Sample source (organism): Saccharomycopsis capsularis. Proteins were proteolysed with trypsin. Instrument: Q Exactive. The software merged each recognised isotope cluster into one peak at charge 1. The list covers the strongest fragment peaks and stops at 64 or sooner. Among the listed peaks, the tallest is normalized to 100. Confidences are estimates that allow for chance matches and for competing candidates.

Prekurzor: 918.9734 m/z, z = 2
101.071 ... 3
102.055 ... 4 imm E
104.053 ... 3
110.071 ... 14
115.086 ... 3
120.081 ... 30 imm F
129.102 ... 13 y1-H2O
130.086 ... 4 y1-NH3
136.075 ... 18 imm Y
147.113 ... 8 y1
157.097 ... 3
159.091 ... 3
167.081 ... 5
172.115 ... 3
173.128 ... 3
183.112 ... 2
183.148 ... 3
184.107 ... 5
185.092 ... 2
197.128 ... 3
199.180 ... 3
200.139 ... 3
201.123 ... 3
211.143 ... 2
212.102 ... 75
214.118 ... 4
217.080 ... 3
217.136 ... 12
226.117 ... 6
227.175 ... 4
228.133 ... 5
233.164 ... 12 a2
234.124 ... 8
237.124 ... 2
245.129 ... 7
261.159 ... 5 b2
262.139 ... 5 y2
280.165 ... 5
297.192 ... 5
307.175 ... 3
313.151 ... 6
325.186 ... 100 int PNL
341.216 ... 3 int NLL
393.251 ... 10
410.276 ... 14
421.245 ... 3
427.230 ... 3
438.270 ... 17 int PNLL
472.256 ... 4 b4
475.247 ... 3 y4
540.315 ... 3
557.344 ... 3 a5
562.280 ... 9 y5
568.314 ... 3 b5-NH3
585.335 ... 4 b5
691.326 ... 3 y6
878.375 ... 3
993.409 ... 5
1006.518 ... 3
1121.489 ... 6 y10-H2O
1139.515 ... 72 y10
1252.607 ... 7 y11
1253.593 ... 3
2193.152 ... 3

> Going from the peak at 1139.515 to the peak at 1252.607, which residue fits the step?
The gap comes to 113.092. The residue that fits is leucine or isoleucine (L/I), residue mass 113.084.

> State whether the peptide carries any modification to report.
Negative.

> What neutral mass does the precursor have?
1835.932 Da, obtained as 2 × (m/z − 1.00728).

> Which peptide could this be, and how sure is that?
  IFPNLLPSTYESNVDK, very high

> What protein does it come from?
Ribosome-binding protein (DASC09_006670, A0AAV5QF23, Saccharomycopsis crataegensis), residues 152 to 167.

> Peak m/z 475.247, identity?
Ion: y4. m/z: 475.247. Corresponds to the last 4 residues (NVDK), charge 1+.